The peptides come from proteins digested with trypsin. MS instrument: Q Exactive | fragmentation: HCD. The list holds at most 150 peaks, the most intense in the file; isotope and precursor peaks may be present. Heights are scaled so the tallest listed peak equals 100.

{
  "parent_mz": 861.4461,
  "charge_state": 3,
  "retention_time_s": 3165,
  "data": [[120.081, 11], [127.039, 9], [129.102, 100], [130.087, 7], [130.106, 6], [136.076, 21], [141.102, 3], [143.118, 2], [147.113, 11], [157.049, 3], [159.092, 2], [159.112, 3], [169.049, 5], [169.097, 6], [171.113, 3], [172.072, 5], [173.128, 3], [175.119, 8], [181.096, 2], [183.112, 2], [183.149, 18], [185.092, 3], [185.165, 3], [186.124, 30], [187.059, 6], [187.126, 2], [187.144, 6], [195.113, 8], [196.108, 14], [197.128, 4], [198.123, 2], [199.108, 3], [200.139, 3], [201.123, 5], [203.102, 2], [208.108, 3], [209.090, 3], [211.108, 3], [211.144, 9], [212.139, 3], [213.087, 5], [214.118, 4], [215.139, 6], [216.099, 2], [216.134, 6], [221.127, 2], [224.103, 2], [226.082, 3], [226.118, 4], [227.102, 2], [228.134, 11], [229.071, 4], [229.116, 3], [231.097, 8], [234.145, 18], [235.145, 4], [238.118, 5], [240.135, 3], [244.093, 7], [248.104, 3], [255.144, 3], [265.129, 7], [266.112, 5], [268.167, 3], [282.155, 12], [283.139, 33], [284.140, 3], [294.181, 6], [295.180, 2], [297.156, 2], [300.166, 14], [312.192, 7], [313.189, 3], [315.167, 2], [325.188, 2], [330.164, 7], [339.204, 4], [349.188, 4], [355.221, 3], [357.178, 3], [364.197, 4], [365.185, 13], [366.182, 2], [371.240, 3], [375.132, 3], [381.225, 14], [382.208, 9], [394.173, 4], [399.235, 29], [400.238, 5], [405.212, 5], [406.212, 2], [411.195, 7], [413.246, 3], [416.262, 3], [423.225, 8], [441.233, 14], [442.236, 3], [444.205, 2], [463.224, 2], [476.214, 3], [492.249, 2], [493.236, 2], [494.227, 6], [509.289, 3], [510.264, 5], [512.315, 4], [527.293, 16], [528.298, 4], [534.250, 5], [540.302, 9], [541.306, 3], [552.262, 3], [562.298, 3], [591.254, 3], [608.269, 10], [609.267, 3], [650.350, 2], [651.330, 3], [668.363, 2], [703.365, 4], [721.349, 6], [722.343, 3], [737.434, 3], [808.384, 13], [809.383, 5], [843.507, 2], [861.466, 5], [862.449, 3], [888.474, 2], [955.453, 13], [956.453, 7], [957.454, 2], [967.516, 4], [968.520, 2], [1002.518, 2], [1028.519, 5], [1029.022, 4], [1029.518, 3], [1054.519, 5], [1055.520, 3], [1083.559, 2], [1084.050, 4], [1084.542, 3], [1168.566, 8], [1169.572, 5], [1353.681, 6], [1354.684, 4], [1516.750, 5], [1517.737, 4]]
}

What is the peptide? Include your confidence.
NGKVQPITEVYGKNVFSLNEMSK (99%)

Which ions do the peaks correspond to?
mz,ion
120.081,imm F
129.102,y1-H2O
130.087,y1-NH3
130.106,y1-H2O 13C
136.076,imm Y
147.113,y1
172.072,b2
173.128,internal SL-CO
183.112,internal SL-H2O
183.149,internal PI-CO
186.124,internal GK
187.126,internal GK 13C
187.144,internal IT-CO
197.128,internal IT-H2O
198.123,internal QP-CO
200.139,internal VQ-CO
201.123,internal SL
203.102,internal TE-CO
211.108,internal EV-H2O
211.144,internal PI
213.087,internal TE-H2O
214.118,internal NV
215.139,internal IT
216.099,internal NE-CO
216.134,y2-H2O
226.082,internal NE-H2O
226.118,internal QP
228.134,internal VQ
229.116,internal EV
231.097,internal TE
234.145,y2
244.093,internal NE
255.144,b5-H2O²⁺
282.155,b3-H2O
283.139,b3-NH3
284.140,b3-NH3 13C
294.181,internal PIT-H2O
297.156,internal SLN-H2O
300.166,b3
312.192,internal PIT
315.167,internal SLN
325.188,internal VQP
330.164,internal TEV
339.204,internal QPI
349.188,internal YGK
357.178,internal LNE
365.185,y3
371.240,a4
375.132,internal NEM
381.225,b4-H2O
382.208,b4-NH3
399.235,b4
400.238,b4 13C
441.233,internal PITE
442.236,internal PITE 13C
444.205,internal SLNE
476.214,y4-H2O
494.227,y4
510.264,b5-NH3
527.293,b5
528.298,b5 13C
540.302,internal PITEV
541.306,internal PITEV 13C
608.269,y5
609.267,y5 13C
703.365,internal PITEVY
721.349,y6
737.434,b7
808.384,y7
809.383,y7 13C
955.453,y8
956.453,y8 13C
957.454,y8 13C2
967.516,b9
968.520,b9 13C
1028.519,y18²⁺
1029.022,y18²⁺ 13C
1029.518,y18²⁺ 13C2
1054.519,y9
1055.520,y9 13C
1084.050,y19-NH3²⁺
1084.542,y19-NH3²⁺ 13C
1168.566,y10
1169.572,y10 13C
1353.681,y12
1354.684,y12 13C
1516.750,y13